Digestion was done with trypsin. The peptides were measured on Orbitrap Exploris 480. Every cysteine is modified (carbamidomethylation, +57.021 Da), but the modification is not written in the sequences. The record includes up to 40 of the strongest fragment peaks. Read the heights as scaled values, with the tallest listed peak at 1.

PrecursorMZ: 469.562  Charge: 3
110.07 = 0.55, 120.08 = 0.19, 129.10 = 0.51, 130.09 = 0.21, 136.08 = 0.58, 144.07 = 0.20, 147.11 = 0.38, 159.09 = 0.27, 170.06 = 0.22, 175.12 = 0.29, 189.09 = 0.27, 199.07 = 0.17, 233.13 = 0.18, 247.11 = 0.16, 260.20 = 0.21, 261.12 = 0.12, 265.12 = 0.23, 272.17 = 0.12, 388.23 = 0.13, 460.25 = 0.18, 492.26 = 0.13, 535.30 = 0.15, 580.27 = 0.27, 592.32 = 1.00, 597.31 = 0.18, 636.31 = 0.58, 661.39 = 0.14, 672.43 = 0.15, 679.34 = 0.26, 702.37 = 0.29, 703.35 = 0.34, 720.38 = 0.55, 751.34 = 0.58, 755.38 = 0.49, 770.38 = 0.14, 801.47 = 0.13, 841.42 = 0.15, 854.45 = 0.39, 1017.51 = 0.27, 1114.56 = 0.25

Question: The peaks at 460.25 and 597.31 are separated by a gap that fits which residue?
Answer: The gap comes to 137.06. The residue that fits is histidine (H), residue mass 137.06.

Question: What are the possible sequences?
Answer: EYPYVSAHTSPR
Reliability: almost certain, 99%

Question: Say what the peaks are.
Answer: y1 (175.12), y2 (272.17), y4 (460.25), y5 (597.31), y7 (755.38), y8 (854.45), y9 (1017.51), y10 (1114.56), a2 (265.12), imm(H) (110.07), imm(Y) (136.08)

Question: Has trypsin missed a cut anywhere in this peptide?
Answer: No missed cleavages.

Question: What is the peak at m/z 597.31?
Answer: Peak m/z 597.31 -> y5: the last 5 residues (HTSPR), charge 1+.

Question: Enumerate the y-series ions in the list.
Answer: y1, y2, y4, y5, y7, y8, y9 and y10.